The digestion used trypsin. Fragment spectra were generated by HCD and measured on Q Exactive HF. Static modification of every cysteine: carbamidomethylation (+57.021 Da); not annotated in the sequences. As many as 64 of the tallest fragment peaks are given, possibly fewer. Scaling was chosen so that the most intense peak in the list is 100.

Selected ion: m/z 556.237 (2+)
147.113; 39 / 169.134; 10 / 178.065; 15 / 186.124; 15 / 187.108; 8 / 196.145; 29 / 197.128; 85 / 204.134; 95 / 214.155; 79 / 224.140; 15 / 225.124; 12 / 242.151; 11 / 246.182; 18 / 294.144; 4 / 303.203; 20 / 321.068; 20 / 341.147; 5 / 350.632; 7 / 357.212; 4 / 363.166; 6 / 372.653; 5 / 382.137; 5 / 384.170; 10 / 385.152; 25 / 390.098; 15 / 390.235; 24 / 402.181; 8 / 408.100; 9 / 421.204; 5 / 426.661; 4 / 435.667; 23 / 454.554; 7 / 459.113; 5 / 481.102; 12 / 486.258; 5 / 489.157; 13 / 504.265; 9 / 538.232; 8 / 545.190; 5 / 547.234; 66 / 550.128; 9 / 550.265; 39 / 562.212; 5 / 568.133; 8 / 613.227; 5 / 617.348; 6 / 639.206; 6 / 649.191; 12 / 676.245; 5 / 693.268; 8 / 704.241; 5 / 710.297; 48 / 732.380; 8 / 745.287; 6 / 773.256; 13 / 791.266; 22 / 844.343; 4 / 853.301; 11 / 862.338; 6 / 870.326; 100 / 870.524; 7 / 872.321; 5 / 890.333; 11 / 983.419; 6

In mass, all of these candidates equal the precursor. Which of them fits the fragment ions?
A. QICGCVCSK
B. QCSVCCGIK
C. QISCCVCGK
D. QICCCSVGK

It's D: QICCCSVGK. Matches among the b and y ions: 7 for A, 2 for B, 6 for C and 12 for D.

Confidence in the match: very high, 99%
Peak identities: 147.113 [y1], 186.124 [y2-H2O], 187.108 [y2-NH3], 204.134 [y2], 214.155 [a2], 224.140 [b2-H2O], 225.124 [b2-NH3], 242.151 [b2], 303.203 [y3], 321.068 [int. CC], 384.170 [b3-H2O], 385.152 [b3-NH3], 390.235 [y4], 402.181 [b3], 408.100 [int. CCS], 426.661 [y7-H2O 2+], 435.667 [y7 2+], 481.102 [int. CCC], 545.190 [b4-NH3], 547.234 [prec-H2O 2+], 550.265 [y5], 562.212 [b4], 568.133 [int. CCCS], 693.268 [y6-NH3], 710.297 [y6], 791.266 [b6-H2O], 853.301 [y7-NH3], 870.326 [y7], 890.333 [b7-H2O], 983.419 [y8]